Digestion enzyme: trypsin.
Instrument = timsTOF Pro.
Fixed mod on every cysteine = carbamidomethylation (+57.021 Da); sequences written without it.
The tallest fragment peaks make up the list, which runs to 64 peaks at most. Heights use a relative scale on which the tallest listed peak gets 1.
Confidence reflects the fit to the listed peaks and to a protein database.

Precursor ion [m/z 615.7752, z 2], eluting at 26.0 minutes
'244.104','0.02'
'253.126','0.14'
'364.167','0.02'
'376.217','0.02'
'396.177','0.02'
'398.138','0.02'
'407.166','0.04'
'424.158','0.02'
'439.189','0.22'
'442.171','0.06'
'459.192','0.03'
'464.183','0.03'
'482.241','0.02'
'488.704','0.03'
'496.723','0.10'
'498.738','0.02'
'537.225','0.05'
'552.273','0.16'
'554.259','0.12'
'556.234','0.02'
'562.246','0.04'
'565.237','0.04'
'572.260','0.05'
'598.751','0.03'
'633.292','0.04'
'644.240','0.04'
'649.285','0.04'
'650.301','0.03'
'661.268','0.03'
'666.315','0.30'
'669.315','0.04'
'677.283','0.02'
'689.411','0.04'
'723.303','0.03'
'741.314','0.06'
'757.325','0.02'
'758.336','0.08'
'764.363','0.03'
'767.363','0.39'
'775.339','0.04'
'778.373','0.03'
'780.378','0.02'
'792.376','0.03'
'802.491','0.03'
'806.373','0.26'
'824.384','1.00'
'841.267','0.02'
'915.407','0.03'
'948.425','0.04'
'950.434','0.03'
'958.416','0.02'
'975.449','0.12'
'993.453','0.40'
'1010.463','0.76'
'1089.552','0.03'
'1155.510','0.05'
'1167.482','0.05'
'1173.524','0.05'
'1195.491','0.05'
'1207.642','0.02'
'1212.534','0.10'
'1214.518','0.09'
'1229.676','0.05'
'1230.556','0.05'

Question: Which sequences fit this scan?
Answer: GYWGTNLGEPH
Confidence in the match: secure, 99%

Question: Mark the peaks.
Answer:
internal WG 244.10
y2 253.13
b3 407.17
y4 439.19
internal WGTN 459.19
y5 552.27
b5 565.24
y6-NH3 649.29
b6-H2O 661.27
y6 666.32
y7 767.36
b7-NH3 775.34
y8-H2O 806.37
y8 824.38
y9 1010.46
y10-H2O 1155.51
y10 1173.52

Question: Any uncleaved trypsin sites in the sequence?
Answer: None were missed.

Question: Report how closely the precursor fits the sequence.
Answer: Computed m/z 615.7805, giving -8.7 ppm error.

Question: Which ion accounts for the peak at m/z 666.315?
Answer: For m/z 666.315, the assignment is y6: the last 6 residues (NLGEPH), charge 1+.

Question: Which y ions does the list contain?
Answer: y2, y4, y5, y6, y7, y8, y9 and y10.